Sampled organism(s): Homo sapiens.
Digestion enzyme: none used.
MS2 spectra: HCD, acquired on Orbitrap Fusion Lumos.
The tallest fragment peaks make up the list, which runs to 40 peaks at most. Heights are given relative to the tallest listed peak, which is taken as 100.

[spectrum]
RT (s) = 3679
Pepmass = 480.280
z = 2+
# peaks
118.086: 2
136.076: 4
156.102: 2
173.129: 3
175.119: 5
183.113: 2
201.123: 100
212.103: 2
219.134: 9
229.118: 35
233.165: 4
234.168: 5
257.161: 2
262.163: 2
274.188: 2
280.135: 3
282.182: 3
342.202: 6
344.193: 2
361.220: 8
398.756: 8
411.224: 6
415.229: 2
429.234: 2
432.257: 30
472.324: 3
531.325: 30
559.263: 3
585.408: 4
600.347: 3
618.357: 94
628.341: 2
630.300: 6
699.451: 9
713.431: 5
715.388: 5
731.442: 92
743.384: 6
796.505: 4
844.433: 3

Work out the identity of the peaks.
175.119 is y1+, 201.123 is a2+, 229.118 is b2+, 257.161 is y2-NH3+, 274.188 is y2+, 342.202 is b3+, 344.193 is y3-NH3+, 361.220 is y3+, 411.224 is b4-H2O+, 415.229 is y4-NH3+, 429.234 is b4+, 432.257 is y4+, 531.325 is y5+, 600.347 is y6-H2O+, 618.357 is y6+, 713.431 is y7-H2O+, 731.442 is y7+

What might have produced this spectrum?
DILSVASVR (99%)